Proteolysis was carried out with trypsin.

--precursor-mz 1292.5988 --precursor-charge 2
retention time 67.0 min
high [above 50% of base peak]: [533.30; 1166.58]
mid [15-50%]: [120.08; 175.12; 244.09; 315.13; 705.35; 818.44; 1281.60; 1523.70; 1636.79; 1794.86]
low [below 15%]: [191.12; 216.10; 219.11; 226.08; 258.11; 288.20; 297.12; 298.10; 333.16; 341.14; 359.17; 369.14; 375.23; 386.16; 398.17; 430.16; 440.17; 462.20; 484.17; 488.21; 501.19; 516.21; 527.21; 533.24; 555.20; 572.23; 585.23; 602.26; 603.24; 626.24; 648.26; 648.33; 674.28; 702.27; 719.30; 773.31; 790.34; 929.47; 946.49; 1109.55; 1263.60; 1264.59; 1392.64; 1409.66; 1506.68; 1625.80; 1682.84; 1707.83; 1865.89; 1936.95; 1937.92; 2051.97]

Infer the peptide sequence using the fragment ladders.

The 2+ precursor ion, m/z 1292.5988, has neutral mass 2583.183 Da.

Stepping through the y ions from the C-terminus, beginning from water plus a proton (19.018):
y1 175.12: +156.10 = R
y2 288.20: +113.08 = L/I
y3 375.23: +87.03 = S
y5 533.30: +158.07 = a gap (could be A + S, or G + T, in either order)
y6 648.33: +115.03 = D
y7 705.35: +57.02 = G
y8 818.44: +113.09 = L/I
y9 946.49: +128.05 = Q
y10 1109.55: +163.06 = Y
y11 1166.58: +57.03 = G
y12 1281.60: +115.02 = tentatively D
y13 1409.66: +128.06 = Q
y14 1523.70: +114.04 = N
y15 1636.79: +113.09 = L/I
y16 1707.83: +71.04 = A
y17 1794.86: +87.03 = S
y18 1865.89: +71.03 = A
y(n) 2051.97: +186.08 = a gap (could be W, or A + D, or E + G, in either order)
Mass difference, last y ion to MH+: 532.22 = a stretch that the mass alone does not identify

b series (read from the N-terminus; start 1.007, a proton):
b2 219.11: +218.10 = a gap (could be A + F, in either order)
b3 333.16: +114.05 = N
b4 462.20: +129.04 = E
b5 533.24: +71.04 = A
b6 648.26: +115.02 = D
b7 719.30: +71.04 = A
b8 790.34: +71.04 = A

So far the sequence reads [gap 218.10]NEADAASALNQ[gap 115.02]GYQLGD[gap 158.07]SLR, with masses in place of the unread parts. Each L may be isoleucine.

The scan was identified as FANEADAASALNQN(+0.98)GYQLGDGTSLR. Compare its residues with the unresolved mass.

- FA: calculated 218.106, observed 218.10
- N(+0.98): calculated 115.027, observed 115.02
- GT: calculated 158.069, observed 158.07
Its calculated mass is 2583.184 Da, and the precursor gives 2583.183.

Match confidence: 0.99
Interpreted peaks: imm. F (120.08) | y1+ (175.12) | a2+ (191.12) | int NE-CO (216.10) | b2+ (219.11) | int NE-H2O (226.08) | int NE (244.09) | int ADA (258.11) | y2+ (288.20) | int ANE-H2O (297.12) | int ANE (315.13) | b3+ (333.16) | y3+ (375.23) | int ANEA (386.16) | int NEAD (430.16) | b4+ (462.20) | b5-NH3+ (516.21) | b5+ (533.24) | y5+ (533.30) | b6+ (648.26) | y6+ (648.33) | b7-NH3+ (702.27) | y7+ (705.35) | b7+ (719.30) | b8-NH3+ (773.31) | b8+ (790.34) | y8+ (818.44) | y9-NH3+ (929.47) | y9+ (946.49) | y10+ (1109.55) | y11+ (1166.58) | y12-H2O+ (1263.60) | y12-NH3+ (1264.59) | y12+ (1281.60) | y13-NH3+ (1392.64) | y13+ (1409.66) | y14-NH3+ (1506.68) | y14+ (1523.70) | y15+ (1636.79) | y16+ (1707.83) | y17+ (1794.86) | y18+ (1865.89) | y20+ (2051.97)